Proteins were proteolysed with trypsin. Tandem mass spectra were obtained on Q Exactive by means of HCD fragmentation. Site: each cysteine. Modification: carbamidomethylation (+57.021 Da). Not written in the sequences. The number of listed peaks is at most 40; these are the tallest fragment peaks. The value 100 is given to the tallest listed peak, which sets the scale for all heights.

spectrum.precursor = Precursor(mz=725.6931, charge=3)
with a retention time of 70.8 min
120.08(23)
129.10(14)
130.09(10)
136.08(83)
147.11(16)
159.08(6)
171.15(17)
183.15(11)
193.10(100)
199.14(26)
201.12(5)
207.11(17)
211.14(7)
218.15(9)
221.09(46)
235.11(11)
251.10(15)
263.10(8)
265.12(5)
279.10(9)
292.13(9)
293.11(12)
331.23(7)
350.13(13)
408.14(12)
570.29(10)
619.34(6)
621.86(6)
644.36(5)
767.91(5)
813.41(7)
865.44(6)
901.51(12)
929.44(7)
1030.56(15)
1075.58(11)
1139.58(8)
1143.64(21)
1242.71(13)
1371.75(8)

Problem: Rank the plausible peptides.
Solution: GYASFDYEVIETRPTDLAK 0.99

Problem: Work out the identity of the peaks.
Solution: 193.10 a2 | 136.08 immonium Y | 221.09 b2 | 120.08 immonium F | 1143.64 y10 | 207.11 int(YA-CO) | 147.11 y1 | 1030.56 y9 | 251.10 int(DY-CO) | 129.10 y1-H2O | 350.13 int(SFD) | 1242.71 y11 | 901.51 y8 | 293.11 int(YE) | 408.14 int(DYE) | 235.11 int(YA) | 130.09 y1-NH3 | 279.10 int(DY) | 218.15 y2 | 292.13 b3 | 263.10 int(FD) | 1371.75 y12 | 331.23 y3 | 159.08 int(AS) | 621.86 y11 2+ | 265.12 int(YE-CO) | 644.36 y6 | 767.91 y13 2+ | 201.12 y2-NH3

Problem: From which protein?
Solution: Elongation factor 4 (lepA, P60794), residues 468 to 486.

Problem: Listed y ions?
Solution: y1, y2, y3, y6, y8, y9, y10, y11, y12 and y13.

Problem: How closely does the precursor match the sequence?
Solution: The error is +2.0 ppm relative to the theoretical m/z of 725.6917.

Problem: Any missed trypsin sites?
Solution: No, none.